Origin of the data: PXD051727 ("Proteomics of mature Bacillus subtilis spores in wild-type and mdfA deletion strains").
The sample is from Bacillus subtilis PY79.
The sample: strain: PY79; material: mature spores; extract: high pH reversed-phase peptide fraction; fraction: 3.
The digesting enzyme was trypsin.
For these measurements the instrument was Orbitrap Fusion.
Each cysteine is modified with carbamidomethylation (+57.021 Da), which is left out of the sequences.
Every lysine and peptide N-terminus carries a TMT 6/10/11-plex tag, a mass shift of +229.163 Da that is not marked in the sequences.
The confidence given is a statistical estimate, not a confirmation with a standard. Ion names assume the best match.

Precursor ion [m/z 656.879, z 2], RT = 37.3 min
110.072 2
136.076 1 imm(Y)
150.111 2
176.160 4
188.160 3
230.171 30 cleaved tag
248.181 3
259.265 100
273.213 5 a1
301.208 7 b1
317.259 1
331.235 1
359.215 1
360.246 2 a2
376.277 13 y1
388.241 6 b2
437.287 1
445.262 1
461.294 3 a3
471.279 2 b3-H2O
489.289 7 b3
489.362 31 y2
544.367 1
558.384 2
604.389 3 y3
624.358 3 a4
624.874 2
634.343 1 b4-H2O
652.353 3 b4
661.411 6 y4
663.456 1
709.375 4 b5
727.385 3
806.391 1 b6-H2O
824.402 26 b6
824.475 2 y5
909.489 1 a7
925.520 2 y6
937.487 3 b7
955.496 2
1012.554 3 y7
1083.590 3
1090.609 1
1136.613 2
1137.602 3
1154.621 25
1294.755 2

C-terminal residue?
K = lysine.

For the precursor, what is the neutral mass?
Taking the proton mass 1.00728 off the m/z and then multiplying by 2 gives 1311.743 Da.

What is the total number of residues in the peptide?
Length: 8 residues.

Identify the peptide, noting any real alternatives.
  ASTYGN[Deamidated]LK - 99%

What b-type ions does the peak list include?
b1, b2, b3, b4, b5, b6 and b7.

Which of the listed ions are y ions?
y1, y2, y3, y4, y5, y6 and y7.

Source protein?
Phosphoenolpyruvate-protein phosphotransferase (ptsI, P08838), residues 380 to 387.

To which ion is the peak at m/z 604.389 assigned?
Peak m/z 604.389 -> y3: the last 3 residues (NLK), charge 1+.